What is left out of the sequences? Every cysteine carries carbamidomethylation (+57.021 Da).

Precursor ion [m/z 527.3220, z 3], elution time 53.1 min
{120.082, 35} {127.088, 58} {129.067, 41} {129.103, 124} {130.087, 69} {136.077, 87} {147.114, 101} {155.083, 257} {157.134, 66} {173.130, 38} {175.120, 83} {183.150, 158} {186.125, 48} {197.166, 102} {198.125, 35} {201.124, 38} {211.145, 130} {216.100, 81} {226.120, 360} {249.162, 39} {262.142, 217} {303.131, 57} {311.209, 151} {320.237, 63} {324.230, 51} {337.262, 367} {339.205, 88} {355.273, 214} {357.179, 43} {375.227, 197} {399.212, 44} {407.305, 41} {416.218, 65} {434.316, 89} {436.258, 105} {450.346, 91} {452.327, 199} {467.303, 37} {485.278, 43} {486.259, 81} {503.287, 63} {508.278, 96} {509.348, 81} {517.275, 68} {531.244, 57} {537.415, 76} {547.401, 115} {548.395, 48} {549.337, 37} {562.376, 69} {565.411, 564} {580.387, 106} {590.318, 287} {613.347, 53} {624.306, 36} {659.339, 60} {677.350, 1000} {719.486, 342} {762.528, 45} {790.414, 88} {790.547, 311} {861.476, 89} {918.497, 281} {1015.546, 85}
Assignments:
127.088	int. PG-CO
129.067	int. GA
129.103	y1-H2O
130.087	y1-NH3
147.114	y1
155.083	int. PG
173.130	int. IS-CO
183.150	int. LP-CO
201.124	int. IS
211.145	int. LP
216.100	int. SQ
226.120	int. PGA
262.142	y2
303.131	int. SSQ
324.230	int. LLP
337.262	b3-H2O
339.205	int. LPGA
355.273	b3
357.179	int. QLD
375.227	y3
416.218	int. ISSQ
434.316	b4-H2O
436.258	int. PLPGA
452.327	b4
485.278	y4-H2O
486.259	y4-NH3
503.287	y4
508.278	y10 2+
537.415	a5
547.401	b5-H2O
565.411	b5
590.318	y5
613.347	y12 2+
659.339	y6-H2O
677.350	y6
719.486	b7
861.476	y8
918.497	y9
1015.546	y10
Top candidate: KLLPLPGAISSQLDK
Conf.: 99%
Other contenders: none
Elemental formula: C72H126N18O21
Theoretical neutral mass: 1578.9345 Da
Neutral mass: 1578.944 Da
Residues the ladder does not order: K1-L3, A8-I9

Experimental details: Biological source: Homo sapiens. Fragmentation | HCD.